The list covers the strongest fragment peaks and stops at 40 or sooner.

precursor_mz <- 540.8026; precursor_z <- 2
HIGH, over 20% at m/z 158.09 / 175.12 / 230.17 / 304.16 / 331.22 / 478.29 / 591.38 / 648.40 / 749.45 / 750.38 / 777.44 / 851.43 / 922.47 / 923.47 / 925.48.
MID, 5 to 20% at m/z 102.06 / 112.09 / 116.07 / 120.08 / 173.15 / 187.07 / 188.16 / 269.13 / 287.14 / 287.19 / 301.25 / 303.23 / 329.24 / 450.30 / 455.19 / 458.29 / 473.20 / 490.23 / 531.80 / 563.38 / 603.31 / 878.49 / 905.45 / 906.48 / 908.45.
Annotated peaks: 304.16 -> y2, 175.12 -> y1, 777.44 -> b5, 230.17 -> cleaved tag, 648.40 -> b4, 478.29 -> b2, 749.45 -> a5, 331.22 -> b1, 591.38 -> b3, 750.38 -> y6, 158.09 -> y1-17, 906.48 -> b6, 287.14 -> y2-17, 450.30 -> a2, 603.31 -> y5, 490.23 -> y4, 563.38 -> a3, 102.06 -> imm. E, 303.23 -> a1, 120.08 -> imm. F, 878.49 -> a6, 473.20 -> y4-17, 187.07 -> internal-GE, 531.80 -> precursor-18^2, 112.09 -> imm. R-17
Potential peptides:
1. (+229.16)-TFLGEER (prob. 0.99)
Molecular formula: C45[13C]4H78N11[15N]O15
Calculated mass: 1079.5814 Da
Mass error: +8.5 ppm
Share of listed intensity explained: 71%
Backbone bonds with an ion: 6 of 6
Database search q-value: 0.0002
Source protein: Peptidase C26 (Dhaf_1349, B8G287)
Residues: 159-165

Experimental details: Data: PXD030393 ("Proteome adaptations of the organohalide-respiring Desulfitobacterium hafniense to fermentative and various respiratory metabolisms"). Material from Desulfitobacterium hafniense DCB-2 was analysed. For digestion, trypsin was used. Fragmentation by HCD; spectra measured on Orbitrap Fusion Lumos.